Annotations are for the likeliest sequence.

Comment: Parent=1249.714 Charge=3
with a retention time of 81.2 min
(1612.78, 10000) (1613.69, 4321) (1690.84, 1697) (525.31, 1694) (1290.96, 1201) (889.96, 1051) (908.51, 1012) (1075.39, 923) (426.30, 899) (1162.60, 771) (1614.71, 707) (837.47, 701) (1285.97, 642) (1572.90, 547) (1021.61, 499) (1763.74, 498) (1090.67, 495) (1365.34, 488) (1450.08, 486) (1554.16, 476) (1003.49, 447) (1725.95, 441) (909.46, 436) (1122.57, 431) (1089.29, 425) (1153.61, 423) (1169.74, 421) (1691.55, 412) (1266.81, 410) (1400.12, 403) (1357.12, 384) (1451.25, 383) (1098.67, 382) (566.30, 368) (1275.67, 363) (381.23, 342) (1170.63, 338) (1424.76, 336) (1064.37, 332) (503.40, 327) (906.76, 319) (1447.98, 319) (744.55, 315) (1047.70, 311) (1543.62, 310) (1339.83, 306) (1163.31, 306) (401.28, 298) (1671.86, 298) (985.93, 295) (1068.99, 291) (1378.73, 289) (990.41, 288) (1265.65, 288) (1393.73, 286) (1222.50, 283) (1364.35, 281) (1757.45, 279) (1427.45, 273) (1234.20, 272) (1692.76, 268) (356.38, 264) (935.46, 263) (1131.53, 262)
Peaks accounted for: y3 401.28, y9 1098.67, y10 1169.74, y15²⁺ 889.96, y26²⁺ 1450.08, y29³⁺ 1075.39, b5 426.30, b6 525.31, b11 1021.61, b15 1424.76, y12-H2O 1393.73, y10 isotope 1170.63
Likeliest peptide: VVVAGVPNLTAFGAQFPTTVRPILEALEEQVVLLR
Reliability: good
Mods: none
Molecular formula: C173H284N44O48
Monoisotopic mass: 3746.1135 Da
Intensity explained: 17%
Backbone bonds with an ion: 9 of 34
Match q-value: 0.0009
Organism: Cutibacterium granulosum
Precursor neutral mass: 3746.120 Da
Order taken from the database: V1-G5, P7-L9, T10-A11, F12-Q15, F16-V20, R21-E25, L27-V32, L33-R35

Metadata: Species of origin: Cutibacterium granulosum DSM 20700. The protease used was trypsin. Spectra were acquired by CID fragmentation; the instrument was Orbitrap Fusion Lumos. Fragment tolerance: 0.5 m/z.